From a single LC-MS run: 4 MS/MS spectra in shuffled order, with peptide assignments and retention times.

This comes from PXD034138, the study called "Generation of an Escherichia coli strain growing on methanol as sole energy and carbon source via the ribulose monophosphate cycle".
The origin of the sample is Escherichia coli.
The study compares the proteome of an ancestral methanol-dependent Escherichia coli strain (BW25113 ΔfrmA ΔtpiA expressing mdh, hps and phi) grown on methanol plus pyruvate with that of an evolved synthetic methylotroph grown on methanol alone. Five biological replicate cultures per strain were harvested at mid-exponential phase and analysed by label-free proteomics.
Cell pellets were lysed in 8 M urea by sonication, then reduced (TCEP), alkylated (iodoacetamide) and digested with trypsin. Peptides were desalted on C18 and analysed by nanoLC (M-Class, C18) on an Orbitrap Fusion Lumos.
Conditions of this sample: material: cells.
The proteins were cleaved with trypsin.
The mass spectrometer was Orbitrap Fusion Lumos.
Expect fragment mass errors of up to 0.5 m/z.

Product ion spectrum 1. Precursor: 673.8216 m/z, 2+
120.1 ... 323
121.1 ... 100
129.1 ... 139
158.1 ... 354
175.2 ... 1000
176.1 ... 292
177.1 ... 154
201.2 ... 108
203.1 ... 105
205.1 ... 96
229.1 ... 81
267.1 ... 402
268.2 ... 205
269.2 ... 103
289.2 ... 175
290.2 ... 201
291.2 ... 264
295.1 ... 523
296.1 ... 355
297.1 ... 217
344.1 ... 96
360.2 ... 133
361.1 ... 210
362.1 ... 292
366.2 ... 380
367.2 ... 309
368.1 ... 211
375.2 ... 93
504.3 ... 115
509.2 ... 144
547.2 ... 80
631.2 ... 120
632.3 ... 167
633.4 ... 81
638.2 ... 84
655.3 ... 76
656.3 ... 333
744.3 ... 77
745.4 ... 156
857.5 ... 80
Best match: AEC(cam)ELLNNEVR
How sure: very strong, 99%
Assigned peaks: y(1) 175.2 | y(1)-17 158.1 | b(3) 361.1 | y(5) 631.2 | b(2) 201.2 | y(10)^2 638.2 | y(7) 857.5 | y(6) 744.3
Eluted at 62.8 min

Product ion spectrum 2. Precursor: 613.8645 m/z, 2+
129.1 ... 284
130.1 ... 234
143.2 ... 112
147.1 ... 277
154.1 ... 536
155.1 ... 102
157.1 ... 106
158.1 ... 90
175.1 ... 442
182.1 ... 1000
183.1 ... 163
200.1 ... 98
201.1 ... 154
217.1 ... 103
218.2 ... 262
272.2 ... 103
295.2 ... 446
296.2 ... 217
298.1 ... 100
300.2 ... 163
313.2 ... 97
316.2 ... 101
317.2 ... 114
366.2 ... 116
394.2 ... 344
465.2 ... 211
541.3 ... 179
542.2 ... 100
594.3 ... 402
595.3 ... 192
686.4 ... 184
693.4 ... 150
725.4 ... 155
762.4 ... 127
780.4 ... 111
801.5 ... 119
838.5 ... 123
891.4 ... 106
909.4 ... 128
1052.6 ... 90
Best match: VGRIDAILVDR
How sure: very strong, 99%
Assigned peaks: b(3)-18 295.2 | y(1) 175.1 | b(6)-18 594.3 | a(2) 129.1 | y(6) 686.4 | b(5) 541.3 | b(7) 725.4 | b(8) 838.5 | y(7) 801.5 | b(2) 157.1 | y(2)-18 272.2 | b(3) 313.2 | b(10) 1052.6
Eluted at 81.3 min

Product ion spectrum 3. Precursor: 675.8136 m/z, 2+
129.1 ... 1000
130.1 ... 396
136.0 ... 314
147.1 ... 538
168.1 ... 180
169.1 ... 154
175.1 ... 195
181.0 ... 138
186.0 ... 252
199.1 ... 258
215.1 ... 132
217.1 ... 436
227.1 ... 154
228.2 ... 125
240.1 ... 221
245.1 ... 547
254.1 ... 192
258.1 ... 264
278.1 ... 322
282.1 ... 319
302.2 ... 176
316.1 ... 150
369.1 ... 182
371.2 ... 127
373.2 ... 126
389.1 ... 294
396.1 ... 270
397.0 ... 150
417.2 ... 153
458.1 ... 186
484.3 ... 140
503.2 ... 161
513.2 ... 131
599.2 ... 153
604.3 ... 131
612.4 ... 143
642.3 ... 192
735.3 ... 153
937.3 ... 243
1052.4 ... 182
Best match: QGLDSDAEKEMK
How sure: very strong, 99%
Assigned peaks: y(1)-18 129.1 | y(1) 147.1 | y(2) 278.1 | b(3)-17 282.1 | y(3)-18 389.1 | b(4)-18 396.1 | b(2) 186.0 | y(8) 937.3 | y(9) 1052.4 | b(2)-18 168.1 | b(6)-17 599.2 | y(6) 735.3 | b(5)-17 484.3
Eluted at 33.5 min

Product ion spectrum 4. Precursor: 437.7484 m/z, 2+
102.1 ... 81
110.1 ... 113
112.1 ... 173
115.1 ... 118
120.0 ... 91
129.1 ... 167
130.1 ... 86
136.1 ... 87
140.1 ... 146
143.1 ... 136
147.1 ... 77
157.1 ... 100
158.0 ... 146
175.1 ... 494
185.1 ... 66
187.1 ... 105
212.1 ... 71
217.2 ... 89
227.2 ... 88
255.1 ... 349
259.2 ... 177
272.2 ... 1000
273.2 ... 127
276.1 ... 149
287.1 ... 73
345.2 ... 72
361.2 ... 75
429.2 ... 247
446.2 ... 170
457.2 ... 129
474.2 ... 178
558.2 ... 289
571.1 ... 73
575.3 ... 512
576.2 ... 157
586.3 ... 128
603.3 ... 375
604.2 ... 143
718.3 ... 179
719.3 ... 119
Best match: RFGIEPR
How sure: very strong, 99%
Assigned peaks: y(2) 272.2 | a(5) 575.3 | y(1) 175.1 | b(5) 603.3 | y(2)-17 255.1 | y(6) 718.3 | b(4) 474.2 | a(4) 446.2 | a(1) 129.1 | a(2) 276.1 | y(1)-17 158.0 | b(5) iso1 604.2 | b(4)-17 457.2 | b(5)-17 586.3 | y(1)-18 157.1 | F immonium 120.0 | b(3) 361.2 | b(2)-17 287.1
Eluted at 38.3 min